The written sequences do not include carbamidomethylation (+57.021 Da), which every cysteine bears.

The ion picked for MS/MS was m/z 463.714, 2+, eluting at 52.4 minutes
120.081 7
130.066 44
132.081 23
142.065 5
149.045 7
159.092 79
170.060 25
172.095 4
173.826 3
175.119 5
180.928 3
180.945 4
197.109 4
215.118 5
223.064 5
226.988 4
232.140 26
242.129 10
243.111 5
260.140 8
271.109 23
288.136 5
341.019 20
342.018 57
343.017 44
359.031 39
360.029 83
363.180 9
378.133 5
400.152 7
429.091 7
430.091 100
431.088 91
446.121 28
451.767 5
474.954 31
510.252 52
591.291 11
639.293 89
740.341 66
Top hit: WTEFMGR, confident, 99%
Calculated monoisotopic mass: 925.4116 Da
Protein match: Pyridoxal phosphate phosphatase PHOSPHO2 (PHOSPHO2, Q8TCD6)
Protein's organism: Homo sapiens
Order not fixed by the main ion series: none
Assigned peaks: 120.081 -> immonium F, 159.092 -> immonium W, 175.119 -> y1, 215.118 -> y2-NH3, 232.140 -> y2, 260.140 -> a2, 288.136 -> b2, 363.180 -> y3, 510.252 -> y4, 639.293 -> y5, 740.341 -> y6

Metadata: Sample origin: Homo sapiens. Acquired with HCD fragmentation.